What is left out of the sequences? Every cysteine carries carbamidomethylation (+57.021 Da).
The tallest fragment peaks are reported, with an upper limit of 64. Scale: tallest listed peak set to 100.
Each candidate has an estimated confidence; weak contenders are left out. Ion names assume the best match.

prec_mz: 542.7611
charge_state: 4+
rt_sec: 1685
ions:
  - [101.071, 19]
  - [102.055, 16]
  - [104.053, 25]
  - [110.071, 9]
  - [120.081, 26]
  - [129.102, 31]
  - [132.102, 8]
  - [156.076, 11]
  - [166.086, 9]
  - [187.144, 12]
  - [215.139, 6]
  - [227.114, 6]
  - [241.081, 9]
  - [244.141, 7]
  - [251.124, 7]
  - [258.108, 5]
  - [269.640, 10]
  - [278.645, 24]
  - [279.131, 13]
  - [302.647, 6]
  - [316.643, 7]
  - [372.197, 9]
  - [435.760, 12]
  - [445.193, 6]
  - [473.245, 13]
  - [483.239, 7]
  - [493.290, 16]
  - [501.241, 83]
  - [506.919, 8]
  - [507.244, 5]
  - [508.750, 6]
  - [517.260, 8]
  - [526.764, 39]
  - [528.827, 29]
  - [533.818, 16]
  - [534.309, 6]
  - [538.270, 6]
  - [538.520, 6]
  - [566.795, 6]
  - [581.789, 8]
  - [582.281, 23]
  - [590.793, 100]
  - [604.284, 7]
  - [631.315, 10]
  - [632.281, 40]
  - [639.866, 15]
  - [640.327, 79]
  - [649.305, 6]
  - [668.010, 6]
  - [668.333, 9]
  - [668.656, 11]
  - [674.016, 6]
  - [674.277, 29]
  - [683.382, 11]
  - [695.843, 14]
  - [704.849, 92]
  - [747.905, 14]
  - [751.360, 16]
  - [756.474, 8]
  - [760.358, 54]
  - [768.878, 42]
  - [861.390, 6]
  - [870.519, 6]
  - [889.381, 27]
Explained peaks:
mz,ion
101.07,imm Q
102.06,imm E
104.05,imm M
120.08,imm F
166.09,y1+
227.11,b2-NH3+
244.14,b2+
251.12,b4++
258.11,internal-QE
316.64,b5++
372.20,b3+
445.19,b7++
473.25,a4+
501.24,b4+
526.76,y10++
581.79,y11-H2O++
582.28,y11-NH3++
590.79,y11++
604.28,a5+
632.28,b5+
640.33,y12++
695.84,y13-H2O++
704.85,y13++
760.36,y14-NH3++
768.88,y14++
861.39,a7+
889.38,b7+
Top candidate: SRQEMQEVQSSRSGR[Dimethyl]GGNF, 0.40 / SRQEMQEVQSSR[Dimethyl]SGRGGNF, 0.40
Source protein: Heterogeneous nuclear ribonucleoproteins A2/B1 (HNRNPA2B1, P22626) | Observed mass: 2167.015 Da

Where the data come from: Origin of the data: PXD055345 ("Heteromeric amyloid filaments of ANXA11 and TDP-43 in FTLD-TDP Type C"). Sample source (organism): Homo sapiens. Experimental condition: material: prefrontal cortex, sarkosyl-insoluble filament extract; clinical group: FTLD-TDP type C; extract: sarkosyl-insoluble, chymotrypsin digest; fraction: 3. Proteins were digested with chymotrypsin. The instrument in this experiment was Q Exactive Plus; ions were fragmented by HCD.